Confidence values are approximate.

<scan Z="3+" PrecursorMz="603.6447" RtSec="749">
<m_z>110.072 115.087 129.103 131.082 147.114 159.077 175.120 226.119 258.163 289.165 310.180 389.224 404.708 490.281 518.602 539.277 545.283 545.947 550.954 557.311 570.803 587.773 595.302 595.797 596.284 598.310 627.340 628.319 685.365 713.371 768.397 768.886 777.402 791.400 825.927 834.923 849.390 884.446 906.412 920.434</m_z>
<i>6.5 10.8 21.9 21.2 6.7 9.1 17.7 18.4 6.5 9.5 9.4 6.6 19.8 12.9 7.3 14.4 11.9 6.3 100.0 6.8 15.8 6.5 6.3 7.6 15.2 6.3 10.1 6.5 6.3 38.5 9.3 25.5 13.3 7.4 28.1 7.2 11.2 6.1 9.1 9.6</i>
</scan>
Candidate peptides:
  SAPQGLDKQEQHALMR: 99%
Modifications: none
Theoretical neutral mass: 1807.8999 Da
Matched intensity: 58%
Backbone bonds with an ion: 9 of 15
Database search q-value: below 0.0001
Protein: Integrase (DEACI_2147, A0A8S0WAH3)
Location: 102-117
Precursor neutral mass: 1807.912 Da
Residues the ladder does not order: S1-A2, G5-L6, K8-Q9, E10-Q11, A13-M15
Interpreted peaks:
* 110.072 = imm H
* 131.082 = a2
* 159.077 = b2
* 175.120 = y1
* 490.281 = y4
* 518.602 = y13^3
* 550.954 = y14^3
* 570.803 = y9^2
* 627.340 = y5
* 628.319 = y10^2
* 713.371 = y12^2
* 768.397 = y13-H2O^2
* 768.886 = y13-NH3^2
* 777.402 = y13^2
* 825.927 = y14^2
* 884.446 = y7

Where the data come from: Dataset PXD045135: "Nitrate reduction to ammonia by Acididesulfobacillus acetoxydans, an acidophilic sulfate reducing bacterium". Sample origin: Acididesulfobacillus acetoxydans. The sample: strain: DSM 29876; material: cells; medium: anoxic basal medium with glycerol and yeast extract; time: mid-exponential phase; treatment: sulfate as electron acceptor (20 mM sulfate). The digesting enzyme was trypsin. The measurements used Orbitrap Exploris 480 as the mass spectrometer and HCD for fragmentation.